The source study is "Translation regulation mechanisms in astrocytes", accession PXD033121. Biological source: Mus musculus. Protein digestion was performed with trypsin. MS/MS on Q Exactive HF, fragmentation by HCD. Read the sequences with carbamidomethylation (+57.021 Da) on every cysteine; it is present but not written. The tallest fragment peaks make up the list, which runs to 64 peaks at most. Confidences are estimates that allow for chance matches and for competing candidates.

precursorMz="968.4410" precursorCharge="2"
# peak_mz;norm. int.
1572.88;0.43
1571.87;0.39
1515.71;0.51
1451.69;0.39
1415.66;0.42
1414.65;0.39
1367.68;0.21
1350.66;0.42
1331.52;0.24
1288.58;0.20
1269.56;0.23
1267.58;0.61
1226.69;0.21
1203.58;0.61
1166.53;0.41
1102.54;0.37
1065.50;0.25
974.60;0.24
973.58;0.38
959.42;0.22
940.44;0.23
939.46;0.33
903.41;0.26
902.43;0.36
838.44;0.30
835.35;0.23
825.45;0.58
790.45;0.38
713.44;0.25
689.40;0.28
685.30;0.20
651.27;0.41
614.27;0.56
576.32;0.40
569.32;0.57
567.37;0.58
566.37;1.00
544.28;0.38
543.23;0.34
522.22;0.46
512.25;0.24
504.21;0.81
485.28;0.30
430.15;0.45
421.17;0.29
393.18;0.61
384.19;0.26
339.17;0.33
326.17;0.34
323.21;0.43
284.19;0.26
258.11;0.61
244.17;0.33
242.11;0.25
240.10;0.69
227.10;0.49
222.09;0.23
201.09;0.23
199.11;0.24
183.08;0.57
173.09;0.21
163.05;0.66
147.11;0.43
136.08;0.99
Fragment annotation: 147.11 -> y(1) +K, 569.32 -> y(4) +HWV, 902.43 -> y(6) +WM[Oxidation], 1065.50 -> y(7) +Y, 1166.53 -> y(8) +T, 1267.58 -> y(9) +T, 1414.65 -> y(10) +F, 1515.71 -> y(11) +T, 201.09 -> b(2) +[Acetyl]-AS, 258.11 -> b(3) +G, 421.17 -> b(4) +Y, 522.22 -> b(5) +T, 838.44 -> y(6)-CH4SO, 1102.54 -> y(8)-CH4SO, 1350.66 -> y(10)-CH4SO, 903.41 -> y(14)-NH3^2, 183.08 -> b(2)-H2O, 240.10 -> b(3)-H2O, 504.21 -> b(5)-H2O, 651.27 -> b(6)-H2O, 173.09 -> a(2), 393.18 -> a(4), 959.42 -> p-H2O^2, 136.08 -> immonium Y, 1415.66 -> y(10) iso1
Possible sequences:
1) [Acetyl]-ASGYTFTTYWM[Oxidation]HWVK, probability 80%
2) [Acetyl]-ASGYTFTTYW[Oxidation]MHWVK, probability 5%
The peaks do not settle the modification site.
Precursor neutral mass: 1934.867 Da